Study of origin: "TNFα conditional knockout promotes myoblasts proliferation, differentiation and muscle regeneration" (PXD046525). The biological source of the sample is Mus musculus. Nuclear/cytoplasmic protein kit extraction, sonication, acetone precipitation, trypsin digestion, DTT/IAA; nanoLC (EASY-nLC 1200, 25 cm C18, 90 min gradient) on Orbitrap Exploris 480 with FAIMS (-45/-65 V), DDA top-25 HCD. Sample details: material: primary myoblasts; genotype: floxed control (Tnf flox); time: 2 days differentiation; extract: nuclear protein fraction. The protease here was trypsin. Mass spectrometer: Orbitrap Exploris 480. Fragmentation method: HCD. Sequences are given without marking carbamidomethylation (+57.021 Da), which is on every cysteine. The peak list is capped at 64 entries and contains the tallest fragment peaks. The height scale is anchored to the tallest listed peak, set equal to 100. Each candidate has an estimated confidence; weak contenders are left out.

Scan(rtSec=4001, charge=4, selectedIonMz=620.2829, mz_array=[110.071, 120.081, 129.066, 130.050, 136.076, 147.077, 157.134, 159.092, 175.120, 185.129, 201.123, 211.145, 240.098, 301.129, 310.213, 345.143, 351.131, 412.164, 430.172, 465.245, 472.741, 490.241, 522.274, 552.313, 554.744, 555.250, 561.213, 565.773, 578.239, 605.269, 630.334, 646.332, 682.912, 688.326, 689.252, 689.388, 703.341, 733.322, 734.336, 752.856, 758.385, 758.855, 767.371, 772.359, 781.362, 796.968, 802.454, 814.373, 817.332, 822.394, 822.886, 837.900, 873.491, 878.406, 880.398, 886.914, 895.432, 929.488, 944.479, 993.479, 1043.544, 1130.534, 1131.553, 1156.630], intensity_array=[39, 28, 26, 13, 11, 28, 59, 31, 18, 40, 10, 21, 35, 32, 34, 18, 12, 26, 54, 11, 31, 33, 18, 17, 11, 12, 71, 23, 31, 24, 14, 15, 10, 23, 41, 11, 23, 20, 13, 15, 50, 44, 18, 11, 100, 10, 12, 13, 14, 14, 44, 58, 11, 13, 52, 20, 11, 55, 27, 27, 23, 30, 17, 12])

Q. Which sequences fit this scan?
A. HYEMQQQQFQHLFQDWER
Posterior probability: 0.99

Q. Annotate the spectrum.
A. 175.120 (y1), 490.241 (y3), 605.269 (y4), 733.322 (y5), 880.398 (y6), 993.479 (y7), 1130.534 (y8), 565.773 (y8++), 703.341 (y10++), 767.371 (y11++), 895.432 (y13++), 301.129 (b2), 430.172 (b3), 561.213 (b4), 345.143 (b5++), 817.332 (b6), 758.855 (y11-NH3++), 822.394 (y12-H2O++), 822.886 (y12-NH3++), 886.914 (y13-NH3++), 412.164 (b3-H2O), 110.071 (immonium H), 120.081 (immonium F), 136.076 (immonium Y), 159.092 (immonium W)

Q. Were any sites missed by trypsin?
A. No missed sites.